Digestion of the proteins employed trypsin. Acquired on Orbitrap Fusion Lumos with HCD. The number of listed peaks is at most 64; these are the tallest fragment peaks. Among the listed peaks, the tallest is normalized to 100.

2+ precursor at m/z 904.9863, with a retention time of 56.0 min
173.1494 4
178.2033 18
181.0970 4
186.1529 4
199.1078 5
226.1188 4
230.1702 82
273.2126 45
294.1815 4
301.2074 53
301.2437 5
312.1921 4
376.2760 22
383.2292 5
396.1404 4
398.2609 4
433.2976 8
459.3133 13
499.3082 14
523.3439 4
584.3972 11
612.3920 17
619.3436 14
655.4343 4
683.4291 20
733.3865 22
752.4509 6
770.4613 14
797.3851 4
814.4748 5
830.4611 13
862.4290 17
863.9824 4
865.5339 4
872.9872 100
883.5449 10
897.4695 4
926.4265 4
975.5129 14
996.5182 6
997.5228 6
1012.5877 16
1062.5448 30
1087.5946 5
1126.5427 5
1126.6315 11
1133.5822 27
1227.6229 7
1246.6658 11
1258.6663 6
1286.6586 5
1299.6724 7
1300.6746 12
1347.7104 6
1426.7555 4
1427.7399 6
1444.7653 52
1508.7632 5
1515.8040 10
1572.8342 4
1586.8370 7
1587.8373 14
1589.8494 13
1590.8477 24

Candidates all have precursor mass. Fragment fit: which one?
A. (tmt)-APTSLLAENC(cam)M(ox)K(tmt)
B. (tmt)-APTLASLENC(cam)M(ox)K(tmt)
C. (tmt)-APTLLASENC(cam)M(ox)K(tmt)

The peptide is (tmt)-APTLASLENC(cam)M(ox)K(tmt) (B). How many b and y ions match? 11 for A, 15 for B and 12 for C.

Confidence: 99%
Fragment annotation: 376.28 [y1]; 797.39 [y4]; 926.43 [y5]; 1126.54 [y7]; 1508.76 [y11]; 301.21 [b1]; 398.26 [b2]; 499.31 [b3]; 612.39 [b4]; 683.43 [b5]; 770.46 [b6]; 883.54 [b7]; 1012.59 [b8]; 1126.63 [b9]; 1286.66 [b10]; 459.31 [y2-CH4SO]; 619.34 [y3-CH4SO]; 733.39 [y4-CH4SO]; 862.43 [y5-CH4SO]; 975.51 [y6-CH4SO]; 1062.54 [y7-CH4SO]; 1133.58 [y8-CH4SO]; 1246.67 [y9-CH4SO]; 1347.71 [y10-CH4SO]; 1444.77 [y11-CH4SO]; 752.45 [b6-H2O]; 865.53 [b7-H2O]; 273.21 [a1]; 584.40 [a4]; 655.43 [a5]; 1258.67 [a10]; 872.99 [precursor-CH4SO^2+]; 294.18 [internal PTL-H2O]; 312.19 [internal PTL]; 383.23 [internal PTLA]; 230.17 [intact tag]